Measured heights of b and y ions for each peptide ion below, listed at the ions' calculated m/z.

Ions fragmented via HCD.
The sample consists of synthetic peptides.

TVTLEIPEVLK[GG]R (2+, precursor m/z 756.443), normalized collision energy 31
(175.119) 40 y1
(201.123) 70 b2
(302.171) 80 b3
(415.255) 40 b4
(417.257) 10 y2
(428.256) 50 y6(2+)
(484.798) 10 y7(2+)
(530.341) 10 y3
(544.298) 120 b5
(629.409) 30 y4
(656.385) 10 y10(2+)
(657.382) 20 b6
(758.452) 20 y5
(855.505) 999 y6
(968.589) 190 y7
(1097.631) 160 y8
(1210.715) 50 y9
(1311.763) 70 y10

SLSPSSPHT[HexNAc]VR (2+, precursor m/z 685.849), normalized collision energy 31
(201.123) 779 b2
(288.155) 390 b3
(542.275) 579 y8(2+)
(585.791) 330 y9(2+)
(812.426) 629 y5
(899.458) 80 y6
(986.490) 230 y7
(1083.543) 999 y8
(1097.511) 90 b9
(1170.575) 340 y9

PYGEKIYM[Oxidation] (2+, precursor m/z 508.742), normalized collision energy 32
(166.053) 999 y1
(261.123) 220 b2
(318.145) 70 b3
(329.117) 230 y2
(426.219) 70 b7(2+)
(447.187) 110 b4
(460.215) 50 y7(2+)
(570.296) 120 y4
(575.282) 120 b5
(688.366) 100 b6
(699.338) 60 y5
(756.360) 539 y6
(851.430) 140 b7
(919.423) 519 y7

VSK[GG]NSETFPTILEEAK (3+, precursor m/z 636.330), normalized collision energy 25
(147.113) 20 y1
(187.108) 30 b2
(218.150) 50 y2
(347.193) 20 y3
(380.185) 20 b6(2+)
(429.246) 10 b3
(430.709) 60 b7(2+)
(450.755) 999 y8(2+)
(476.235) 60 y4
(504.243) 50 b8(2+)
(524.290) 120 y9(2+)
(543.289) 20 b4
(552.770) 10 b9(2+)
(589.319) 130 y5
(603.293) 10 b10(2+)
(630.321) 160 b5
(702.403) 120 y6
(759.363) 70 b6
(803.451) 160 y7
(860.411) 210 b7
(860.941) 30 y14(2+)
(900.504) 939 y8
(904.457) 30 y15(2+)
(1007.479) 250 b8
(1047.572) 70 y9
(1148.620) 40 y10

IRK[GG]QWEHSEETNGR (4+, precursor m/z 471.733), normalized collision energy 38
(175.119) 300 y1
(232.140) 559 y2
(270.192) 160 b2
(346.183) 999 y3
(447.231) 639 y4
(465.207) 200 y8(2+)
(546.789) 150 b7(2+)
(576.274) 509 y5
(590.305) 80 b8(2+)
(654.826) 120 b9(2+)
(705.316) 370 y6
(719.347) 70 b10(2+)
(792.348) 739 y7
(929.407) 140 y8
(955.511) 150 b6

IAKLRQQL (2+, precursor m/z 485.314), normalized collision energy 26
(132.102) 10 y1
(185.128) 190 b2
(260.160) 20 y2
(313.223) 40 b3
(355.737) 20 b6(2+)
(393.253) 839 y6(2+)
(419.767) 240 b7(2+)
(426.307) 60 b4
(428.772) 999 y7(2+)
(544.320) 210 y4
(582.409) 40 b5
(657.404) 509 y5
(710.467) 50 b6
(785.499) 490 y6
(838.526) 20 b7
(856.536) 250 y7

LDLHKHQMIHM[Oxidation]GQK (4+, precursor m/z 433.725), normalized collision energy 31
(147.113) 505 y1
(229.118) 406 b2
(240.134) 165 b4(2+)
(275.171) 33 y2
(308.647) 132 y5(2+)
(332.193) 220 y3
(365.189) 99 y6(2+)
(375.848) 44 y9(3+)
(418.557) 66 b10(3+)
(436.741) 33 b7(2+)
(464.233) 856 y11(3+)
(467.569) 44 b11(3+)
(479.228) 296 y4
(494.739) 66 y8(2+)
(501.927) 472 y12(3+)
(502.261) 549 b8(2+)
(529.262) 99 b13(3+)
(540.270) 999 y13(3+)
(558.803) 33 b9(2+)
(563.268) 428 y9(2+)
(607.356) 33 b5
(616.287) 351 y5
(627.316) 362 y10(2+)
(695.845) 230 y11(2+)
(729.371) 176 y6
(860.412) 132 y7
(988.470) 44 y8
(1003.514) 77 b8
(1125.529) 44 y9

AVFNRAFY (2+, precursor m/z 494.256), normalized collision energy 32
(171.113) 130 b2
(182.081) 140 y1
(329.150) 30 y2
(556.288) 50 y4
(588.325) 60 b5
(659.362) 70 b6
(670.331) 200 y5
(806.431) 80 b7
(817.399) 999 y6
(916.468) 20 y7

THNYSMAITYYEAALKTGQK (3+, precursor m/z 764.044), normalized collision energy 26
(147.113) 141 y1
(239.114) 999 b2
(275.171) 26 y2
(332.193) 90 y3
(353.157) 192 b3
(373.232) 26 y7(2+)
(403.169) 102 b7(2+)
(408.751) 77 y8(2+)
(433.241) 141 y4
(459.711) 26 b8(2+)
(473.272) 90 y9(2+)
(510.234) 166 b9(2+)
(516.220) 115 b4
(554.803) 192 y10(2+)
(561.336) 192 y5
(636.335) 192 y11(2+)
(673.298) 77 b11(2+)
(674.420) 205 y6
(686.859) 154 y12(2+)
(737.819) 90 b12(2+)
(743.401) 115 y13(2+)
(745.457) 282 y7
(778.920) 38 y14(2+)
(805.330) 269 b7
(816.494) 435 y8
(844.440) 38 y15(2+)
(887.956) 269 y16(2+)
(918.414) 230 b8
(945.536) 384 y9
(969.487) 320 y17(2+)
(1019.461) 154 b9
(1026.509) 922 y18(2+)
(1108.600) 320 y10
(1182.525) 128 b10
(1271.663) 141 y11
(1372.711) 115 y12

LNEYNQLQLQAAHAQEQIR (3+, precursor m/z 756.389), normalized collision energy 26
(175.119) 60 y1
(228.134) 609 b2
(288.203) 20 y2
(357.177) 490 b3
(416.262) 40 y3
(441.233) 60 y7(2+)
(476.752) 30 y8(2+)
(512.270) 140 y9(2+)
(520.240) 80 b4
(545.304) 50 y4
(576.299) 130 y10(2+)
(632.841) 320 y11(2+)
(634.283) 50 b5
(673.363) 70 y5
(696.871) 470 y12(2+)
(744.400) 180 y6
(753.413) 789 y13(2+)
(762.342) 70 b6
(817.442) 380 y14(2+)
(874.464) 999 y15(2+)
(881.459) 170 y7
(952.496) 120 y8
(955.995) 759 y16(2+)
(1020.516) 649 y17(2+)
(1023.533) 110 y9
(1077.538) 140 y18(2+)
(1151.592) 80 y10
(1264.676) 70 y11
(1392.734) 50 y12

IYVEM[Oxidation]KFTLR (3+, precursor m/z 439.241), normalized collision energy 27
(175.119) 100 y1
(277.155) 110 b2
(288.203) 10 y2
(389.251) 120 y3
(406.228) 250 y6(2+)
(470.750) 200 y7(2+)
(505.266) 20 b4
(520.284) 899 y8(2+)
(536.319) 200 y4
(601.816) 999 y9(2+)
(664.414) 180 y5
(811.449) 70 y6
(940.492) 150 y7

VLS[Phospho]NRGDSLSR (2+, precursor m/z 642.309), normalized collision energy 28
(175.119) 300 y1
(262.151) 70 y2
(325.655) 30 b5(2+)
(375.235) 50 y3
(395.712) 80 y7(2+)
(452.733) 729 y8(2+)
(462.267) 999 y4
(536.233) 210 y9(2+)
(634.315) 250 y6
(822.351) 70 b7